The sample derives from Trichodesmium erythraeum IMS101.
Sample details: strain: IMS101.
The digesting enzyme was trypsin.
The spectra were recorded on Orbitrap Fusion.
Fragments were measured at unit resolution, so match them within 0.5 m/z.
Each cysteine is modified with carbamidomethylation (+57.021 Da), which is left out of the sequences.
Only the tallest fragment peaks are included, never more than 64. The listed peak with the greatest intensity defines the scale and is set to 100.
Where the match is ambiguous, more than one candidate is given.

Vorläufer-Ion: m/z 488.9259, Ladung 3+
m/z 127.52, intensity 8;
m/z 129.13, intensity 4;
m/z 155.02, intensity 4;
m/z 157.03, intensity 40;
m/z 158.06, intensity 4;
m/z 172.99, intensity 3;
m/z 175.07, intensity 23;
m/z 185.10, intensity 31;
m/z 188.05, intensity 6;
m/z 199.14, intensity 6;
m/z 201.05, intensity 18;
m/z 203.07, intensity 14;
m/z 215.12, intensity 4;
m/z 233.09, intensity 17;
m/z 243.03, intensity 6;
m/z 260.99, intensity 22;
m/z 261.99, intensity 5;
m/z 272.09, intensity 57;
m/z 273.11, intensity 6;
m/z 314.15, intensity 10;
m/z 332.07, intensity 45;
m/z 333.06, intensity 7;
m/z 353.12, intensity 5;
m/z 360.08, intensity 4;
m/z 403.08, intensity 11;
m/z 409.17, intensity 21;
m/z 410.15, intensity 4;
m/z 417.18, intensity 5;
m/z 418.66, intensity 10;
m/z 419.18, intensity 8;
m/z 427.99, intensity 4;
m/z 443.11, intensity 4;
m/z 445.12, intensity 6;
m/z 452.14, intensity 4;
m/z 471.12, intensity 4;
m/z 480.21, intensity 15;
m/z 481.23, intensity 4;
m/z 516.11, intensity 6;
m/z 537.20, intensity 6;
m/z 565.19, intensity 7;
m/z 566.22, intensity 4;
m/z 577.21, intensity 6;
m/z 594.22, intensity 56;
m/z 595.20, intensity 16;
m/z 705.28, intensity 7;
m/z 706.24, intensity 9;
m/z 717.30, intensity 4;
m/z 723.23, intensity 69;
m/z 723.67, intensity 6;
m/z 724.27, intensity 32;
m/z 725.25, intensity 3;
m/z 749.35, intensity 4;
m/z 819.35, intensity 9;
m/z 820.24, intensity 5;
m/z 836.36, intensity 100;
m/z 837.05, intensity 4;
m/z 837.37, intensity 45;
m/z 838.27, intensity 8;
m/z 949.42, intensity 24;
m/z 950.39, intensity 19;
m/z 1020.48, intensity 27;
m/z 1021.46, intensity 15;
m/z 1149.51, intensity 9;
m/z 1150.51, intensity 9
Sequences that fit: {"IAMEAILENAHPR": "confident"}
Mods: none
Monoisotopic mass: 1463.7555 Da
Cleavages seen: 11 of 12
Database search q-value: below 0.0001
Species: Trichodesmium erythraeum
Neutral mass: 1463.756 Da
Fragment assignments: y1 +R at 175.07 | y2 +P at 272.09 | y3 +H at 409.17 | y4 +A at 480.21 | y5 +N at 594.22 | y6 +E at 723.23 | y7 +L at 836.36 | y7++ at 418.66 | y8 +I at 949.42 | y9 +A at 1020.48 | y10 +E at 1149.51 | b2 +IA at 185.10 | b4 +ME at 445.12 | b5 +A at 516.11 | y5-NH3 at 577.21 | y6-H2O at 705.28 | y6-NH3 at 706.24 | y6-H2O++ at 353.12 | y7-NH3 at 819.35 | a4 at 417.18 | a2 or y1-H2O at 157.03 | y3 isotope at 410.15 | y4 isotope at 481.23 | y5 isotope at 595.20 | y7-NH3 isotope at 820.24 | y9 isotope at 1021.46